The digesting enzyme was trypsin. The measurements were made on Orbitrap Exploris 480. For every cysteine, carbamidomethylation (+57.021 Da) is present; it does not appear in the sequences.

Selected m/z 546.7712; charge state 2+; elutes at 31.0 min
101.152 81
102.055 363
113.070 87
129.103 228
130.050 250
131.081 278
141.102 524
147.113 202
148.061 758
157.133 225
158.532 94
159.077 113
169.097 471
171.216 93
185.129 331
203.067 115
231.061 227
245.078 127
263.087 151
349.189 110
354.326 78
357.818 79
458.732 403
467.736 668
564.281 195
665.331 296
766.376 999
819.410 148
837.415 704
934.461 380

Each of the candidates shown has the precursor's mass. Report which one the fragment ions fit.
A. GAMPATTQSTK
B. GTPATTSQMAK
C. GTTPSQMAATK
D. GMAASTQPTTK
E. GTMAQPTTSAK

B = GTPATTSQMAK.

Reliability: near certain
Labelled peaks: y1 at 147.113; y3 at 349.189; y5 at 564.281; y6 at 665.331; y7 at 766.376; y8 at 837.415; y9 at 934.461; y9²⁺ at 467.736; b2 at 159.077; y1-H2O at 129.103; y8-H2O at 819.410; y9-H2O²⁺ at 458.732; a2 at 131.081; internal PA-CO at 141.102; internal PA at 169.097